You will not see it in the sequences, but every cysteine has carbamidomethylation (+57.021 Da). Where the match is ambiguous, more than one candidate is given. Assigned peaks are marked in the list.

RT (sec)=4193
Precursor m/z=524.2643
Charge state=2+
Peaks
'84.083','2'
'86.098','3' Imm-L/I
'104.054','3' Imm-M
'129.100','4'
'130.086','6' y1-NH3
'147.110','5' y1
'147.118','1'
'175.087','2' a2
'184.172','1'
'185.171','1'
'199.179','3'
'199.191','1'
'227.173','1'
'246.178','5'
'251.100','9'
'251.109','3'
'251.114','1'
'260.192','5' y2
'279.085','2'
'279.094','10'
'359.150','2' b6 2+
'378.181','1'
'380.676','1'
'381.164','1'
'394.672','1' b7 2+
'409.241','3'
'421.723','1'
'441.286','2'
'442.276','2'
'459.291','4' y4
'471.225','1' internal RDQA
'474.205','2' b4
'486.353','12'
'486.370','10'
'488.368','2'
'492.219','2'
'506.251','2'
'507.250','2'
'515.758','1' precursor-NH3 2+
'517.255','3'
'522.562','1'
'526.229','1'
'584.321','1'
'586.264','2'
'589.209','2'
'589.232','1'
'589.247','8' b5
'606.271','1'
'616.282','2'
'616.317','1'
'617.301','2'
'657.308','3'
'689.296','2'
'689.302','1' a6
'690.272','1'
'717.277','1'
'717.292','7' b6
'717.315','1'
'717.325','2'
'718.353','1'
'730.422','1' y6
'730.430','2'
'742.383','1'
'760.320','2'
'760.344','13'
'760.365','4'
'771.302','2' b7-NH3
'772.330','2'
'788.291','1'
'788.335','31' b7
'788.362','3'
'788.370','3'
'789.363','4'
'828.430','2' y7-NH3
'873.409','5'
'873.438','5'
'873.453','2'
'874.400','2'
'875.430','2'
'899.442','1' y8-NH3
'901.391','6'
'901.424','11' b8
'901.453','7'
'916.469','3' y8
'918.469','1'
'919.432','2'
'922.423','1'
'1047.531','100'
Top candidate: MADRDQAIK
Confidence: high, 99%
Alternatives: none in contention
Modified residues: none; Elemental formula: C42H74N14O15S; Precursor error: -3.7 ppm; Explained intensity: 27%; Neutral mass: 1046.514 Da; Residues the ladder does not order: A2-D3

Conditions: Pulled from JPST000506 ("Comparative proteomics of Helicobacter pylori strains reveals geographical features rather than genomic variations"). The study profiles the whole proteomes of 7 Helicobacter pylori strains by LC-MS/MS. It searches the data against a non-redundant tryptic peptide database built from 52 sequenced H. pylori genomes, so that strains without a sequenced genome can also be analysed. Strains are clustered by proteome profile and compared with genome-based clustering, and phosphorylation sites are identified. Enzyme: trypsin.